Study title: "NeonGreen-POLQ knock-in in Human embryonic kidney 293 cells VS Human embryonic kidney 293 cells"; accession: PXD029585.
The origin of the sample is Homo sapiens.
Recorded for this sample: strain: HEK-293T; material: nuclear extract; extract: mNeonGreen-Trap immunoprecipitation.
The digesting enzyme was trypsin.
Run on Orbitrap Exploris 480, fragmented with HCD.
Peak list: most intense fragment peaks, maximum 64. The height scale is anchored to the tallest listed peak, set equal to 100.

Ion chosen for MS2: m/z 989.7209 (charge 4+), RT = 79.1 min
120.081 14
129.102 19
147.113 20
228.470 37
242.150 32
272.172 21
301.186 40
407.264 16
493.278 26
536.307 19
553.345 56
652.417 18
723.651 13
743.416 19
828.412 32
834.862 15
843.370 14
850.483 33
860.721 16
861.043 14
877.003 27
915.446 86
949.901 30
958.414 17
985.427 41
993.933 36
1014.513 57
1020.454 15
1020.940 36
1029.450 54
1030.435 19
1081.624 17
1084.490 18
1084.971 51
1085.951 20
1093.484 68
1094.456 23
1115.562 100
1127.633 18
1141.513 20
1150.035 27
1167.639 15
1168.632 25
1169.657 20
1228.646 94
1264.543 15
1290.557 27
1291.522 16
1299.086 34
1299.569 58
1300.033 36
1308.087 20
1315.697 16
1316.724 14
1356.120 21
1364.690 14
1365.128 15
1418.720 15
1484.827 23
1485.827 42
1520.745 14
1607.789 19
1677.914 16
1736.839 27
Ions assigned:
120.081,immonium F
129.102,y1-H2O
147.113,y1
242.150,int. QL
407.264,y3
536.307,y4
828.412,y6
834.862,b15-NH3++
843.370,b15++
915.446,y7
949.901,b17-NH3++
958.414,b17++
985.427,b18-NH3++
993.933,b18++
1014.513,y8
1020.454,b19-H2O++
1020.940,b19-NH3++
1029.450,b19++
1084.971,b20-NH3++
1093.484,b20++
1115.562,y9
1141.513,b21-NH3++
1228.646,y10
1299.569,b24-NH3++
Potential peptides:
  QMENTTSHANSRDNVTEAAQLNDSIITVSYEEFLK 0.90
Modified residues: none | Error: +0.1 ppm | Backbone bonds with an ion: 13 of 34 | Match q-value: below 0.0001 | Measured neutral mass: 3954.854 Da